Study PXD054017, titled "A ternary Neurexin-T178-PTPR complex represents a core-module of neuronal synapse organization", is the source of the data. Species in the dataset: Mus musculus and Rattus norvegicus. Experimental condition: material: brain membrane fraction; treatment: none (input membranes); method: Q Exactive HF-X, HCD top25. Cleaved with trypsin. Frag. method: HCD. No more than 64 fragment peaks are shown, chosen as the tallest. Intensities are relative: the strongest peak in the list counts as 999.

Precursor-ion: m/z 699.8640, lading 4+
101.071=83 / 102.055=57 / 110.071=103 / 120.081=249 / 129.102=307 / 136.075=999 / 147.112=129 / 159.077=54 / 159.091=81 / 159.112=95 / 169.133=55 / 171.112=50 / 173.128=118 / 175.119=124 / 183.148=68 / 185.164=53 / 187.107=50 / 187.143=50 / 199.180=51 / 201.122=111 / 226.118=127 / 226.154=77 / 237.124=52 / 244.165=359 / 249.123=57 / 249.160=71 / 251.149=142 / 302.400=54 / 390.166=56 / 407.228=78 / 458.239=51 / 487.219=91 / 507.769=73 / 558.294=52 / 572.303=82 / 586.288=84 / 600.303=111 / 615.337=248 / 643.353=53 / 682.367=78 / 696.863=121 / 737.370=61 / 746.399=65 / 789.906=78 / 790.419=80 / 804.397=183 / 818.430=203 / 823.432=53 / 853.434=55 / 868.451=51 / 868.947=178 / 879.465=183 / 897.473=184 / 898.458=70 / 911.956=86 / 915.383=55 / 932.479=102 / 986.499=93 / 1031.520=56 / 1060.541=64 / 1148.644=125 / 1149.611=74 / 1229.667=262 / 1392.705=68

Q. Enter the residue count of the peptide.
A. The peptide is 24 residues long.

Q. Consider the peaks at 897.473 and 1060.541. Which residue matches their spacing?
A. The gap amounts to 163.068; the matching residue is tyrosine (Y) at residue mass 163.063.

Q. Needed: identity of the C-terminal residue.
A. Lysine, written K.

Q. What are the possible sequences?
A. VPLM(+15.99)ELPTYTGSVYPTVKPYHYPK [almost certain, 99%]

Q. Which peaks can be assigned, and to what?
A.
102.055: immonium E
110.071: immonium H
129.102: y1-H2O+
136.075: immonium Y
147.112: y1+
159.077: internal-TG
159.112: internal-SV-CO
169.133: a2+
173.128: internal-TV-CO
187.107: internal-SV
201.122: internal-TV
226.154: y2-H2O+
244.165: y2+
390.166: internal-LM(+15.99)E
407.228: y3+
458.239: y7-NH3++
487.219: internal-PLM(+15.99)E
507.769: y8-NH3++
558.294: y9-NH3++
586.288: b5+
600.303: internal-PLM(+15.99)EL
615.337: y10++
696.863: y11++
746.399: y12++
789.906: y13++
790.419: y13++ M+1
804.397: y6+
818.430: y14++
868.947: y15++
879.465: b8-H2O+
897.473: b8+
932.479: y7+
1060.541: b9+
1229.667: y10+
1392.705: y11+

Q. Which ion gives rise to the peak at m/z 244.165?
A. m/z 244.165, ion y2+, the last 2 residues (PK), charge 1+.

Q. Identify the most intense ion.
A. m/z 136.075 is due to immonium Y, that is, the immonium ion of tyrosine.

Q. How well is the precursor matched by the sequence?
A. Theoretical m/z = 699.8634, thus error = +0.9 ppm.

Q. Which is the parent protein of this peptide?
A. A-type potassium channel modulatory protein DPP6 (Dpp6, Q9Z218, Mus musculus), residues 262 to 285 (other genes whose proteins hold it: 1).